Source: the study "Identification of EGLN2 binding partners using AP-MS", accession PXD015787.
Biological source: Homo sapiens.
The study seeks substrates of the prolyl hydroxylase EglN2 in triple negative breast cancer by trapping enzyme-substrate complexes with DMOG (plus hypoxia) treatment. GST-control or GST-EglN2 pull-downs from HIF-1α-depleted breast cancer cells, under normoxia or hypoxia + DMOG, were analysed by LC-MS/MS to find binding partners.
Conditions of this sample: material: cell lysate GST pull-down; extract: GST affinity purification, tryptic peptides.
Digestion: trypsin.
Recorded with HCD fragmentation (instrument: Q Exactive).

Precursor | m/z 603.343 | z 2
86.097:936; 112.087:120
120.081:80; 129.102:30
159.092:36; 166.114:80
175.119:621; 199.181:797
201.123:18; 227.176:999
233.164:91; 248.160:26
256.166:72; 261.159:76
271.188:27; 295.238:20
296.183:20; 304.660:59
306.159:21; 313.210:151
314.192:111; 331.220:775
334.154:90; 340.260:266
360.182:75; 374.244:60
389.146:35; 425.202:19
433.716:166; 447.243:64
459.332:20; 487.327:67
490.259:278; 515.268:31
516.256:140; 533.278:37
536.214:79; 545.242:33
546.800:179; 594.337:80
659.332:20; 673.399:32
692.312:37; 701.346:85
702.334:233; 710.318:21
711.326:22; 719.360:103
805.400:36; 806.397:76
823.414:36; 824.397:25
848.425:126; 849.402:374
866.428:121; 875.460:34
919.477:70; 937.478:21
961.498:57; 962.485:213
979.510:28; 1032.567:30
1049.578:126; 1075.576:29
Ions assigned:
mz,ion
175.119,y1 +R
331.220,y2 +R
533.278,y4 +SD
719.360,y5 +W
360.182,y5 2+
866.428,y6 +F
433.716,y6 2+
979.510,y7 +I
490.259,y7 2+
546.800,y8 2+ +L
227.176,b2 +LL
340.260,b3 +I
487.327,b4 +F
673.399,b5 +W
875.460,b7 +SD
313.210,y2-H2O
314.192,y2-NH3
515.268,y4-H2O
516.256,y4-NH3
701.346,y5-H2O
702.334,y5-NH3
848.425,y6-H2O
849.402,y6-NH3
425.202,y6-NH3 2+
961.498,y7-H2O
962.485,y7-NH3
1075.576,y8-NH3
199.181,a2
459.332,a4
594.337,p-H2O 2+
233.164,internal-IF-CO
261.159,internal-IF
306.159,internal-FW-CO
334.154,internal-FW
374.244,internal-LIF
389.146,internal-WSD
536.214,internal-FWSD
86.097,imm. L/I
112.087,imm. R-NH3
120.081,imm. F
159.092,imm. W
Candidates: {"LLIFWSDRR": "very strong, 99%"}
Theoretical neutral mass: 1204.6717 Da
From protein: Prolyl hydroxylase EGLN2 (EGLN2, Q96KS0)
Location: 347-355
Taxon: Homo sapiens
Measured neutral mass: 1204.671 Da
Residues the ladder does not order: S6-D7